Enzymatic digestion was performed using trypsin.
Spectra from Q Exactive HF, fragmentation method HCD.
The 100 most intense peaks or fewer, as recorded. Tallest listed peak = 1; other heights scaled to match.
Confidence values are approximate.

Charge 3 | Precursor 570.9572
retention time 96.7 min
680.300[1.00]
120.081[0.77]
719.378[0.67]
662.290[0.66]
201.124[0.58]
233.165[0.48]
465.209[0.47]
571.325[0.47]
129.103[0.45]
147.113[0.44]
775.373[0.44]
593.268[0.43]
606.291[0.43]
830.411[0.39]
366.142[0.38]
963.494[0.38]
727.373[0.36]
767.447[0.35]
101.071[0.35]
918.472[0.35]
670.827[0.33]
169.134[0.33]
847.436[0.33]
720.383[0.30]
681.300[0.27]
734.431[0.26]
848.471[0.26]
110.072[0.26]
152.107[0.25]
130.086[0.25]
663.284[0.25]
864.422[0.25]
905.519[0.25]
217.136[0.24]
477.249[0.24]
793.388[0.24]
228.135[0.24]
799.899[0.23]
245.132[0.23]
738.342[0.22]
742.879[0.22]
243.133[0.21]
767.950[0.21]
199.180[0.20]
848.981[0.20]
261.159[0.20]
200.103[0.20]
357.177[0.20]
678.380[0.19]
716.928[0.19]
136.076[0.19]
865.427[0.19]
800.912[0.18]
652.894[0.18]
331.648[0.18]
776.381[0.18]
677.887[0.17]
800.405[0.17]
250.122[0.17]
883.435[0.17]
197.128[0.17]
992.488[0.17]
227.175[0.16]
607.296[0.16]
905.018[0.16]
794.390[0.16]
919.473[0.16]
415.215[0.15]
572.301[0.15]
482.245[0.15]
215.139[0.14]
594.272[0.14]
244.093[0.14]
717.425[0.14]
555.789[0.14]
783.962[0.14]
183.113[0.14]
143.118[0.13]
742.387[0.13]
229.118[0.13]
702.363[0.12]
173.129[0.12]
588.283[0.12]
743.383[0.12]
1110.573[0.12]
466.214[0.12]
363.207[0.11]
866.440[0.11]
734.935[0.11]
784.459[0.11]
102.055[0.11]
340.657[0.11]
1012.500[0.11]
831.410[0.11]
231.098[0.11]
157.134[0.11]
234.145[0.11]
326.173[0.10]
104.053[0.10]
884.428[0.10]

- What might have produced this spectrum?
  [+42.0106]-ADHVQSLAQLENLCK
Chance of being right: 0.99

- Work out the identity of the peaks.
  680.300: b6
719.378: y6
662.290: b6-H2O
465.209: b4
129.103: y1-H2O
147.113: y1
775.373: b7-H2O
593.268: b5
606.291: y5
830.411: y7-NH3
366.142: b3
101.071: imm(Q)
918.472: y8
847.436: y7
720.383: y6+i
681.300: b6+i
110.072: imm(H)
130.086: y1-NH3
864.422: b8
477.249: y4
793.388: b7
357.177: int. LEN
865.427: b8+i
331.648: b6-H2O²⁺
776.381: b7-H2O+i
250.122: y2
992.488: b9
607.296: y5+i
794.390: b7+i
919.473: y8+i
415.215: y7-H2O²⁺
594.272: b5+i
588.283: y5-H2O
466.214: b4+i
363.207: y3
102.055: imm(E)
340.657: b6²⁺
831.410: y7-NH3+i

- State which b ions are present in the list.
  b3, b4, b5, b6, b7, b8 and b9.

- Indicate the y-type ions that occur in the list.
  y1, y2, y3, y4, y5, y6, y7 and y8.